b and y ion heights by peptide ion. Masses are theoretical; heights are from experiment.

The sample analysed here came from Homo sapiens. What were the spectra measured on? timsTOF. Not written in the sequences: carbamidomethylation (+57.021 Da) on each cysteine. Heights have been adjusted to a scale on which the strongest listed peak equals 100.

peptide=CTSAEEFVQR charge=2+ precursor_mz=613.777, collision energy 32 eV
262.086 29 [b2],
303.178 41 [y2],
349.118 23 [b3],
402.246 38 [y3],
420.155 13 [b4],
549.197 21 [b5],
549.314 55 [y4],
678.240 30 [b6],
678.357 100 [y5],
807.400 63 [y6],
825.308 28 [b7],
878.437 30 [y7],
965.469 66 [y8],
1066.516 33 [y9]

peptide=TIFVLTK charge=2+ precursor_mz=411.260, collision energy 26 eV
248.160 29 [y2],
361.245 24 [y3],
362.207 16 [b3],
460.313 13 [y4],
461.276 12 [b4],
607.381 100 [y5],
720.465 14 [y6]

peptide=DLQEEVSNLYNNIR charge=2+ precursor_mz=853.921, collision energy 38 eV
229.118 20 [b2],
288.203 20 [y2],
357.177 12 [b3],
402.246 13 [y3],
486.219 29 [b4],
516.289 36 [y4],
615.262 54 [b5],
679.352 100 [y5],
714.330 39 [b6],
792.436 15 [y6],
801.362 7 [b7],
906.479 27 [y7],
915.405 16 [b8],
993.511 43 [y8],
1028.490 13 [b9],
1092.580 26 [y9],
1191.553 7 [b10],
1221.622 20 [y10],
1305.596 7 [b11],
1350.665 9 [y11],
1419.639 16 [b12],
1478.723 17 [y12],
1532.723 22 [b13]